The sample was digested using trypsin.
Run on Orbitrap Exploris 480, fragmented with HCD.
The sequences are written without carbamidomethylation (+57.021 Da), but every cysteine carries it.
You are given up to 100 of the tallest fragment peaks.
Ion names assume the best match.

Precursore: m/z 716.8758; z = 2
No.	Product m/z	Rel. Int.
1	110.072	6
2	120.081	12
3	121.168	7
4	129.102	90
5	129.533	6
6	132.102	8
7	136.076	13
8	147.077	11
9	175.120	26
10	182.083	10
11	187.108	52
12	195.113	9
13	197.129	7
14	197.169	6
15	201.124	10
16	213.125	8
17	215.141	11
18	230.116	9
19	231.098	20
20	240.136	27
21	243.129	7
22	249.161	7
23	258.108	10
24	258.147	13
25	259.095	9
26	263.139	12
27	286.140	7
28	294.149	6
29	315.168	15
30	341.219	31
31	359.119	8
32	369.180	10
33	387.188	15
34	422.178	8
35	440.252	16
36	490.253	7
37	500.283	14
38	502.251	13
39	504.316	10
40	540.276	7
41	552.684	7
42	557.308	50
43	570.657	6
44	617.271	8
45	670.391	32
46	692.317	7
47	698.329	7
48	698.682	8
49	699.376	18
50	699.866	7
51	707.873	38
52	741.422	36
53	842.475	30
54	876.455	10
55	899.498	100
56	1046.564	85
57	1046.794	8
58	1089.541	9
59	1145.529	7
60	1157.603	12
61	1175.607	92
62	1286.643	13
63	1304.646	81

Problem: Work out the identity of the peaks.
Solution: 120.081 is immonium F, 175.120 is y1, 197.129 is int(PV), 230.116 is int(GTA), 231.098 is int(EE-28), 240.136 is b2-18, 258.147 is b2, 259.095 is int(EE), 369.180 is b3-18, 387.188 is b3, 500.283 is y4, 540.276 is y5-17, 557.308 is y5, 670.391 is y6, 692.317 is b6, 707.873 is parent-18(2+), 741.422 is y7, 842.475 is y8, 876.455 is b8, 899.498 is y9, 1046.564 is y10, 1157.603 is y11-18, 1175.607 is y11, 1286.643 is y12-18, 1304.646 is y12

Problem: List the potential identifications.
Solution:
  KEEFGTALGPVER	almost certain

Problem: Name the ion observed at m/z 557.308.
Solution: The peak at m/z 557.308 is assigned to y5, which represents the last 5 residues (GPVER), charge 1+.

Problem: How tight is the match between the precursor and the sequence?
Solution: Compared with the calculated m/z (716.8752), the error amounts to +0.9 ppm.

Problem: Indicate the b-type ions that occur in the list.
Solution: b2, b3, b6 and b8.

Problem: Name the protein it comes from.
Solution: Aldose 1-epimerase (galm, Q6DHD6), residues 6 to 18.